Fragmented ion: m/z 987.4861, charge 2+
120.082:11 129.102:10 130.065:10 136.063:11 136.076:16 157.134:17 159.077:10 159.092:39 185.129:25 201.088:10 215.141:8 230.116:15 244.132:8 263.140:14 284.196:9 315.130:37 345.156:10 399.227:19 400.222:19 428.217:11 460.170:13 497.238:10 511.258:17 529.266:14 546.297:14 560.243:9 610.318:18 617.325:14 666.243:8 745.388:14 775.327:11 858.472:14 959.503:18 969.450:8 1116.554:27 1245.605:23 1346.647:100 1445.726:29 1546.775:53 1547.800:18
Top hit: AENITVTEEEIQAEIER
Posterior probability: 0.99
Modifications: none | Formula: C82H136N22O34 | Calculated mass: 1972.9589 Da | Precursor error: -0.6 ppm | Backbone bonds with an ion: 11 of 16 | Protein match: Trigger factor (tig, A0A1M6IYP4) | Measured neutral mass: 1972.958 Da
Peak identities:
b2 201.088
internal IT 215.141
b3 315.130
y3-NH3 400.222
b4 428.217
b5-H2O 511.258
b5 529.266
y4 546.297
b6-H2O 610.318
y5 617.325
y6 745.388
y7 858.472
b9-H2O 969.450
y9 1116.554
y10 1245.605
y11 1346.647
y12 1445.726
y13 1546.775

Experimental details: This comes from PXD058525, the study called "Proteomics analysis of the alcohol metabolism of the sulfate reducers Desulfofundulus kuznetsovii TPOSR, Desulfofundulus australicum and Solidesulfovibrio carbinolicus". Experimental condition: organism: Desulfofundulus kuznetsovii; strain: TPOSR; material: cells; genotype: wild type; treatment: electron donor: lactate (control); dose: 20 mM; time: mid-exponential phase; setting: 55 °C. Protease used: trypsin. Fragmentation was carried out by HCD, with Orbitrap Exploris 480 as the instrument.